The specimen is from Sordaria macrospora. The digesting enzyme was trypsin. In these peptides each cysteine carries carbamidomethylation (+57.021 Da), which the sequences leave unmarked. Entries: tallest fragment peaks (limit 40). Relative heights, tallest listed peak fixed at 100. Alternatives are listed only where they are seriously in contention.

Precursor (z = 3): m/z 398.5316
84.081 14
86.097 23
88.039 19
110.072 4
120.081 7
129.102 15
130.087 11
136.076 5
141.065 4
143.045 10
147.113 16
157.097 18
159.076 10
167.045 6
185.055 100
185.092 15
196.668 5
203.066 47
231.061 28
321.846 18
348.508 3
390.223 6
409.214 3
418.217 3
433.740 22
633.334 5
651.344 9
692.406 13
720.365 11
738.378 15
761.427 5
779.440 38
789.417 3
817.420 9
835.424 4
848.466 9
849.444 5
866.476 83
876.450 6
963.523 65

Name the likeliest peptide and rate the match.
DDPSSFRLEK
Certainty: 99%
Alternative assignments: none

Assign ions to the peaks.
y1 +K at 147.113, y5 at 692.406, y6 +S at 779.440, y6^2 at 390.223, y7 +S at 866.476, y7^2 at 433.740, y8 +P at 963.523, y8^3 at 321.846, b2 +DD at 231.061, y1-H2O at 129.102, y1-NH3 at 130.087, y6-H2O at 761.427, y7-H2O at 848.466, y7-NH3 at 849.444, a1 at 88.039, a2 at 203.066, internal-PS-CO at 157.097, internal-PS at 185.092, imm. K-NH3 at 84.081, imm. L/I at 86.097, imm. F at 120.081